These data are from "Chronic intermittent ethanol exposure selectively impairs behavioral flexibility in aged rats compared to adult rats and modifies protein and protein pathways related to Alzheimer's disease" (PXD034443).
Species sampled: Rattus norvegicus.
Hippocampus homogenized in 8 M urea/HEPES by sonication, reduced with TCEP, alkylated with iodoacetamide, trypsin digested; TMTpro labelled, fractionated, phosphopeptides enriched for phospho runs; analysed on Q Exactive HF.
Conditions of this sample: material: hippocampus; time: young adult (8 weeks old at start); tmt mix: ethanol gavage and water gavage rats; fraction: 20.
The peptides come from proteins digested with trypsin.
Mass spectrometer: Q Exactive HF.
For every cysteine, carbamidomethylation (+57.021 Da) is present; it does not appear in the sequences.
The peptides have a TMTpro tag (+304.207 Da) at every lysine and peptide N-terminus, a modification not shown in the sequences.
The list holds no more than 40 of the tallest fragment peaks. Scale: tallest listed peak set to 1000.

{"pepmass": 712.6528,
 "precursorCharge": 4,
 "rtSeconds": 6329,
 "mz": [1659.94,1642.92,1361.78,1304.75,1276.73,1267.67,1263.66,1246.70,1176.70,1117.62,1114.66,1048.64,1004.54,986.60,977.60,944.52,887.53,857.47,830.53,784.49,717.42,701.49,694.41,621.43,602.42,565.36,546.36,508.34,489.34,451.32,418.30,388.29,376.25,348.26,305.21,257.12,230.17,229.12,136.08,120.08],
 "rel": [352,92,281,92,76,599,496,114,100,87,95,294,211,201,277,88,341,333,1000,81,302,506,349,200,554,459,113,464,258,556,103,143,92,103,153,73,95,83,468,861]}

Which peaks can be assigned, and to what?
451.32 is y1; 565.36 is y2; 694.41 is y3; 857.47 is y4; 1004.54 is y5; 1117.62 is y6; 376.25 is b1; 489.34 is b2; 602.42 is b3; 701.49 is b4; 830.53 is b5; 977.60 is b6; 1048.64 is b7; 1176.70 is b8; 1304.75 is b9; 1361.78 is b10; 1659.94 is b13; 1642.92 is b13-NH3; 348.26 is a1; 229.12 is int VE; 257.12 is int QQ; 120.08 is F immonium; 136.08 is Y immonium; 305.21 is tag ion

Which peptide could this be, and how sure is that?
{"AIIVEFAQQGLNAALFYENK": "99%"}

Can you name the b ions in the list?
b1, b2, b3, b4, b5, b6, b7, b8, b9, b10 and b13.

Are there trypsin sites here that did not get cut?
Missed sites: 0.

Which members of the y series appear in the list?
y1, y2, y3, y4, y5 and y6.

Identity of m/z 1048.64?
Peak m/z 1048.64 -> b7: the first 7 residues (AIIVEFA), charge 1+.